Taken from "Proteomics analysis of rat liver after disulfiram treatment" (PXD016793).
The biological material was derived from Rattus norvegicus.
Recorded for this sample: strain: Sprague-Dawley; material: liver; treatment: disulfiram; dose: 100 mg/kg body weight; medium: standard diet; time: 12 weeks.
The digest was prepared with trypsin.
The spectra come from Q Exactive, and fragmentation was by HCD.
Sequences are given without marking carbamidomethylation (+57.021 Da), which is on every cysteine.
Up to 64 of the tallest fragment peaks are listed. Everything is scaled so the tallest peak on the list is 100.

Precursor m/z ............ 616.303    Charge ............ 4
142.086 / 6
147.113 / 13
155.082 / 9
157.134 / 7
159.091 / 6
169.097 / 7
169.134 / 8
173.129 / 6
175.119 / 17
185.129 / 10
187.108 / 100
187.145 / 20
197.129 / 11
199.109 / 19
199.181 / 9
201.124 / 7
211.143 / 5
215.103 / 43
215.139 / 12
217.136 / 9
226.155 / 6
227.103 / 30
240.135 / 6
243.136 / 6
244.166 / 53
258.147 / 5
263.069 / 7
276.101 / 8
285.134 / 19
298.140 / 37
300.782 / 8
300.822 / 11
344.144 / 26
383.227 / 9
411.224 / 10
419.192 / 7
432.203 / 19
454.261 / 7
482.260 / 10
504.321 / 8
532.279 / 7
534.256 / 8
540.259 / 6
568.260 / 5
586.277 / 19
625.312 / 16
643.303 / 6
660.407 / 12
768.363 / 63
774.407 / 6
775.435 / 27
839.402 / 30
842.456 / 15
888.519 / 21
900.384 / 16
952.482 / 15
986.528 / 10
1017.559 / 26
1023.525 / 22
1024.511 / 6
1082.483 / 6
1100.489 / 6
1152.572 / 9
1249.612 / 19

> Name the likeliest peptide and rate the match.
  FHFPGPCGVTLPEALAPHETER, probability 0.99

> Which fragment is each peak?
175.119 is y1; 240.135 is int GVT-H2O; 258.147 is int GVT; 285.134 is b2; 298.140 is int PEA; 411.224 is int LPEA; 432.203 is b3; 482.260 is int PEALA; 534.256 is y4; 568.260 is b5-H2O; 586.277 is b5; 625.312 is y11^2+; 768.363 is y6; 839.402 is y7; 900.384 is b8; 952.482 is y8; 1023.525 is y9; 1082.483 is b10-H2O; 1100.489 is b10; 1152.572 is y10; 1249.612 is y11

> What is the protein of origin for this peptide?
NAD-dependent protein deacylase sirtuin-5, mitochondrial (Sirt5, Q68FX9), residues 287 to 308.